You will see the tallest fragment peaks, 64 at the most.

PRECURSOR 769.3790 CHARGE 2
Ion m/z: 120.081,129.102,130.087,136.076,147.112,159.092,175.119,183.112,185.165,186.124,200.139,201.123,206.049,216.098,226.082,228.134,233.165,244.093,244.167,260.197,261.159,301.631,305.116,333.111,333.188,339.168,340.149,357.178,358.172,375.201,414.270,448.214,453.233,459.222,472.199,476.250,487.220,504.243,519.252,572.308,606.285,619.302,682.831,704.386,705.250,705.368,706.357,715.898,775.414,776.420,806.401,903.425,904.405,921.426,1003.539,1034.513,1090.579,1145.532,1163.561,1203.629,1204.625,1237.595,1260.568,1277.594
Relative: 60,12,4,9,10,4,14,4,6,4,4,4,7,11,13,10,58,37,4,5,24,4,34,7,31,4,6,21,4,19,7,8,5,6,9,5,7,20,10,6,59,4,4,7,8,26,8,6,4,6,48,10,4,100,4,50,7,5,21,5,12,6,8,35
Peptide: FLNELDTVSADSAR
Match probability: 0.99
Close rivals: none found
Modifications: none
Calculated monoisotopic mass: 1536.7420 Da
Error: +0.9 ppm
Explained intensity: 73%
Cleavages seen: 10 of 13
Neutral mass: 1536.743 Da
Order taken from the database: F1-L2, T7-V8, S12-A13
Peak identities: 921.426 -> y9, 120.081 -> immonium F, 606.285 -> y6, 233.165 -> a2, 1034.513 -> y10, 806.401 -> y8, 244.093 -> int. NE, 1277.594 -> y12, 333.188 -> y3, 261.159 -> b2, 1163.561 -> y11, 357.178 -> int. LNE, 504.243 -> b4, 375.201 -> b3, 175.119 -> y1, 226.082 -> int. NE-H2O, 216.098 -> int. NE-CO, 228.134 -> int. LN, 519.252 -> y5, 903.425 -> y9-H2O, 1260.568 -> y12-NH3, 448.214 -> y4, 487.220 -> b4-NH3, 476.250 -> a4, 1145.532 -> y11-H2O, 200.139 -> int. LN-CO, 904.405 -> y9-NH3, 201.123 -> int. TV, 339.168 -> int. LNE-H2O, 358.172 -> b3-NH3, 183.112 -> int. TV-H2O

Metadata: The proteins were cleaved with trypsin. For these measurements the instrument was Q Exactive HF and fragmentation was done by HCD.